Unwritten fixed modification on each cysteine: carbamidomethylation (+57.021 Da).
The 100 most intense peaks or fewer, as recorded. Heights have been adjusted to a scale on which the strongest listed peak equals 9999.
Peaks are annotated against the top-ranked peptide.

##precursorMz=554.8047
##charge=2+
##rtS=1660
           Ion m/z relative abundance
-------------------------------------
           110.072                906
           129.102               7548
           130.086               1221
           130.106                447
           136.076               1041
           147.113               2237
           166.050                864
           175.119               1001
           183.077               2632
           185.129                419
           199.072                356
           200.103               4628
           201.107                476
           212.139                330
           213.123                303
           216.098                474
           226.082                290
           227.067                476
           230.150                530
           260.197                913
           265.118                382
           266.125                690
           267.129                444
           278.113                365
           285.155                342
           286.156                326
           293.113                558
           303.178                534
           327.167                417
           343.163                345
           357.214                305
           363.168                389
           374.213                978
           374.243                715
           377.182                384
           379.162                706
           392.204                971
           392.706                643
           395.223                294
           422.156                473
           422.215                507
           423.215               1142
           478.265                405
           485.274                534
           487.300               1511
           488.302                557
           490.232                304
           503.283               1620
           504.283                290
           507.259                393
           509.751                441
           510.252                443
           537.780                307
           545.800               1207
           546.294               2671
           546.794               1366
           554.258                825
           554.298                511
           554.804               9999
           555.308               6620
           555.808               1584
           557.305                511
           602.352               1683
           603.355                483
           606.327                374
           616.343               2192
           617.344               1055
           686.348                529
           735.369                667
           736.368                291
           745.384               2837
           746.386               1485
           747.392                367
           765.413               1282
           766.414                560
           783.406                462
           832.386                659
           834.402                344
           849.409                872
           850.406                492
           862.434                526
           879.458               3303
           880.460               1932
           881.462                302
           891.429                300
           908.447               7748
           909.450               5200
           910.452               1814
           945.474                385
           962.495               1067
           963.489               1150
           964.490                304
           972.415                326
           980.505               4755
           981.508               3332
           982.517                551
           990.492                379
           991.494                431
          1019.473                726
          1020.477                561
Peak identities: [(147.113, "y1"), (260.197, "y2"), (374.243, "y3"), (503.283, "y4"), (602.352, "y5"), (765.413, "y6"), (879.458, "y7"), (980.505, "y8"), (230.150, "b2"), (507.259, "b4"), (606.327, "b5"), (735.369, "b6"), (849.409, "b7"), (962.495, "b8"), (129.102, "y1-H2O"), (130.086, "y1-NH3"), (357.214, "y3-NH3"), (485.274, "y4-H2O"), (862.434, "y7-NH3"), (212.139, "b2-H2O"), (213.123, "b2-NH3"), (327.167, "b3-NH3"), (490.232, "b4-NH3"), (832.386, "b7-NH3"), (945.474, "b8-NH3"), (545.800, "prec-H2O^2"), (546.294, "prec-NH3^2"), (554.804, "prec^2"), (343.163, "int VEN"), (377.182, "int NYV"), (379.162, "int TNY"), (136.076, "imm. Y"), (130.106, "y1-H2O isotope"), (504.283, "y4 isotope"), (546.794, "prec-NH3^2 isotope"), (555.308, "prec^2 isotope"), (555.808, "prec^2 2nd isotope"), (603.355, "y5 isotope"), (736.368, "b6 isotope"), (766.414, "y6 isotope"), (850.406, "b7 isotope"), (880.460, "y7 isotope"), (881.462, "y7 2nd isotope"), (981.508, "y8 isotope"), (982.517, "y8 2nd isotope")]
Best hit: KTNYVENLK - 99%
Molecular formula: C49H81N13O16; Share of listed intensity explained: 55%; Bonds covered: 8 of 8; Source protein: Outer dynein arm-docking complex subunit 4 (ODAD4, Q96NG3); Neutral mass: 1107.595 Da

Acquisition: Organism of origin: Homo sapiens. Digestion protease: trypsin. The data were collected using HCD fragmentation.